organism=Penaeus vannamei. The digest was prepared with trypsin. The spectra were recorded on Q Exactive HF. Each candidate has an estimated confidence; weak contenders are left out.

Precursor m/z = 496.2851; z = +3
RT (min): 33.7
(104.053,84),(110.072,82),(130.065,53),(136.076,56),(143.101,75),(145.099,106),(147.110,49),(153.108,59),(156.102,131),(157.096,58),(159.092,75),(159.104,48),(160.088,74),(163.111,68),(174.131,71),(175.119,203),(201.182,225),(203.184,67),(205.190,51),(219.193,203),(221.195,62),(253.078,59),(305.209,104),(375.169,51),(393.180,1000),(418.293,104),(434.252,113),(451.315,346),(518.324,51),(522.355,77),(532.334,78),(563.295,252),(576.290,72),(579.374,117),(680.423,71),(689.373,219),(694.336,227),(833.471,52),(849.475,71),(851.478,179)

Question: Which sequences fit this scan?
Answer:
1) [+304.2054]-EEMLTGAK[+304.2054] (prob. 99%)

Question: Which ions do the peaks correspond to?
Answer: 104.053 -> M immonium, 305.209 -> cleaved tag, 434.252 -> b1, 451.315 -> y1, 522.355 -> y2, 563.295 -> b2, 579.374 -> y3, 680.423 -> y4, 694.336 -> b3